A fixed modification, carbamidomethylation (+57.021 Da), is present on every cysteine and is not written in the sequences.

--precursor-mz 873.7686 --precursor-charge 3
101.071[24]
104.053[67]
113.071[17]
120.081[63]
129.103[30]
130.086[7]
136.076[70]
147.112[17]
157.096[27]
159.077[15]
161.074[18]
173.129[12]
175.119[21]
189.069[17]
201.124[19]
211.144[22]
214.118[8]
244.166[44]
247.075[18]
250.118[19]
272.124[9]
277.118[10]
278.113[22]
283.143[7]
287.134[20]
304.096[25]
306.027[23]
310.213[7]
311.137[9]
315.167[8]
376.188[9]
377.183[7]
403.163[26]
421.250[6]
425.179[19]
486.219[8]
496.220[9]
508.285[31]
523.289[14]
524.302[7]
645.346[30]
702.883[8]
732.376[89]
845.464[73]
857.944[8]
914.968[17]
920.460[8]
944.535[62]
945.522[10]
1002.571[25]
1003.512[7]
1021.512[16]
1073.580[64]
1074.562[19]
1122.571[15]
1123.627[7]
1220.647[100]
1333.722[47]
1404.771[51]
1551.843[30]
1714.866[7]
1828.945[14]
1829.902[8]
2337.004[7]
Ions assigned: 104.05 [imm M], 120.08 [imm F], 129.10 [a2], 136.08 [imm Y], 157.10 [b2], 161.07 [int GM-CO], 173.13 [int TV-CO], 175.12 [y1], 189.07 [int GM], 201.12 [int TV], 214.12 [int VN], 247.08 [int MD], 250.12 [int NY-CO], 277.12 [int FE], 278.11 [int NY], 283.14 [int YF-CO], 304.10 [int GMD], 311.14 [int YF], 315.17 [int TVN], 376.19 [int FEV], 377.18 [int VNY], 403.16 [b4], 421.25 [y3], 425.18 [int NYF], 496.22 [int NYFA], 508.29 [y4], 645.35 [y5], 702.88 [y12++], 732.38 [y6], 845.46 [y7], 857.94 [y14++], 914.97 [y15++], 944.54 [y8], 1073.58 [y9], 1220.65 [y10], 1333.72 [y11], 1404.77 [y12], 1551.84 [y13], 1714.87 [y14], 1828.95 [y15]
Candidate sequences:
#1 VGMDSTTVNYFALFEVISHSFVR, 99%
PTMs: none; Formula: C120H179N29O35S; Calculated monoisotopic mass: 2618.2839 Da; Precursor error: +0.0 ppm; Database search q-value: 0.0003; Protein's organism: Homo sapiens

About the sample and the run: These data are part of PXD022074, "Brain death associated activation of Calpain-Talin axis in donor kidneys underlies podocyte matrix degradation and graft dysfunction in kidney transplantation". The sample was taken from Homo sapiens. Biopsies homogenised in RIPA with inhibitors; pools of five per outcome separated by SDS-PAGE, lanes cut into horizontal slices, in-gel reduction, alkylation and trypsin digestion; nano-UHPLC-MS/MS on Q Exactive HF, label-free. The sample: run type: fraction series; material: kidney cortex biopsy, pooled; fraction: gel slice 12. Proteins were digested with trypsin. Measurements were performed with Q Exactive HF as the instrument.